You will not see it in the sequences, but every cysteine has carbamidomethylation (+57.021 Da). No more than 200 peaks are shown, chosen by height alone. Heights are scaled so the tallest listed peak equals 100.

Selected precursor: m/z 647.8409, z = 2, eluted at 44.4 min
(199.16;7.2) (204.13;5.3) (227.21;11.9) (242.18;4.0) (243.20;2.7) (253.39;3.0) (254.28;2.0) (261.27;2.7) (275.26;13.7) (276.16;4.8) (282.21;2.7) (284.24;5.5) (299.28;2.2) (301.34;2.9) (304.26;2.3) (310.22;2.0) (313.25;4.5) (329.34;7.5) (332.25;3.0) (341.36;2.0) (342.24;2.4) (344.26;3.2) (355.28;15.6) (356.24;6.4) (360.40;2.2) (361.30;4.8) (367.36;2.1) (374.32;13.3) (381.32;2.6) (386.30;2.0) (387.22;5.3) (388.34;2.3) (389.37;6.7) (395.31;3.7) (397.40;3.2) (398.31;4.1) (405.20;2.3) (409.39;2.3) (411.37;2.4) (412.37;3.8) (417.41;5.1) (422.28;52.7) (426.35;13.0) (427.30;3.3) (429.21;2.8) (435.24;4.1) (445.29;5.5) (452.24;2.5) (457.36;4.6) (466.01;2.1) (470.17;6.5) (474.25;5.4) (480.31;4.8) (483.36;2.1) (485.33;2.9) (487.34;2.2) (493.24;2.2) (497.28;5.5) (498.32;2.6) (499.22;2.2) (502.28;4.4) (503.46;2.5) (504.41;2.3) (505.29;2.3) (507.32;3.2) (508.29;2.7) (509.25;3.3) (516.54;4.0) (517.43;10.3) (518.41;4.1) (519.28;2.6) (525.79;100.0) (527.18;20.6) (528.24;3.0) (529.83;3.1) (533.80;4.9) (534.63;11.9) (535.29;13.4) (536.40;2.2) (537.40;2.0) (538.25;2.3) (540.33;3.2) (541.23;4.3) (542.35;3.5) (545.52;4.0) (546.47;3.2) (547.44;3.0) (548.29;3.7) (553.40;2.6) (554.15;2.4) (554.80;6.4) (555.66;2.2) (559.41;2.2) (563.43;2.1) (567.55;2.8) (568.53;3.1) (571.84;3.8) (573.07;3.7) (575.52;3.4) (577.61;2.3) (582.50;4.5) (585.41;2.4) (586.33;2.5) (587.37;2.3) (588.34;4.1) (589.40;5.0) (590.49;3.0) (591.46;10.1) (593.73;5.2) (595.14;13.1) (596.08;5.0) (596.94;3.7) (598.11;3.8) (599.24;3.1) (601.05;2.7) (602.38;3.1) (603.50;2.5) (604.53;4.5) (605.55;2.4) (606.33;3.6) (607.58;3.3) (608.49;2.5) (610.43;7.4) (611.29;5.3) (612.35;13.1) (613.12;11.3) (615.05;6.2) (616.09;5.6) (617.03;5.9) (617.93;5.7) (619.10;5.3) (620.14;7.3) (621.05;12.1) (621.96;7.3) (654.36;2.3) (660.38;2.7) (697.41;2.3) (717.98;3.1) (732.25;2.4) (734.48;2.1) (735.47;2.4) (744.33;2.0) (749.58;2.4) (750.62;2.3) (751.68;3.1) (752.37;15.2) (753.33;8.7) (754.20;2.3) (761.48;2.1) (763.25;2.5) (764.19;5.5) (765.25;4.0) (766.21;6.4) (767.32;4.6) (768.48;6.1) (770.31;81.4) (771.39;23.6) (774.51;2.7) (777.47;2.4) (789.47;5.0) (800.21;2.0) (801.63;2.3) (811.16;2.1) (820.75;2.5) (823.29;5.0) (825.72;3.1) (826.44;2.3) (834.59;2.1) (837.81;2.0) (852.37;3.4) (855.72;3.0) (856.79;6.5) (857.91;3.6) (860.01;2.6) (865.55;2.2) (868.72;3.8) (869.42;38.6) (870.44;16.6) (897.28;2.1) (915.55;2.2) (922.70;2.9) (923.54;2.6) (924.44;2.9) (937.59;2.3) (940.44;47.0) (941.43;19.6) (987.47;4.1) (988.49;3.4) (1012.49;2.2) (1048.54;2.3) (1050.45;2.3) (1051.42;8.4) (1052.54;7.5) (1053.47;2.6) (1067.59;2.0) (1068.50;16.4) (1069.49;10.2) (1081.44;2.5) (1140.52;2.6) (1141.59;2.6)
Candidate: LLQAVENGDAEK(+8), probability 99%
Formula: C48[13C]6H91N13[15N]2O21
Matched intensity: 41%
Backbone bonds with an ion: 9 of 11
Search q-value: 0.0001
Order taken from the database: G8-A10
Peak identities: y10-H2O²⁺ = 525.79 | y7 = 770.31 | y9 = 940.44 | y8 = 869.42 | y7 isotope = 771.39 | y5 = 527.18 | y9 isotope = 941.43 | y8 isotope = 870.44 | y10 = 1068.50 | b3 or y3 = 355.28 | y7-H2O = 752.37 | b4 = 426.35 | b2 = 227.21 | y10²⁺ = 534.63 | y10 isotope = 1069.49 | y11²⁺ = 591.46 | y10-NH3 = 1051.42 | a2 = 199.16 | b7 = 768.48 | y2 = 284.24 | a4 = 398.31 | b4 isotope = 427.30 | b5-H2O = 507.32 | y5 isotope = 528.24 | b11 = 1140.52 | b6 = 654.36

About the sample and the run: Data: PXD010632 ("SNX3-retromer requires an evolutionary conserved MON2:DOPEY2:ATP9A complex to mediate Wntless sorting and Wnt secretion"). Taxonomy: Homo sapiens. The sample: strain: RPE-1; material: cell lysate; extract: GFP nanotrap immunoprecipitation; silac channels: GFP (light), GFP-SNX3 (medium), GFP-SNX12 (heavy). The protease used was trypsin. MS instrument: LTQ Orbitrap Velos | fragmentation: CID. The fragment scans are low resolution (about ±0.5 m/z).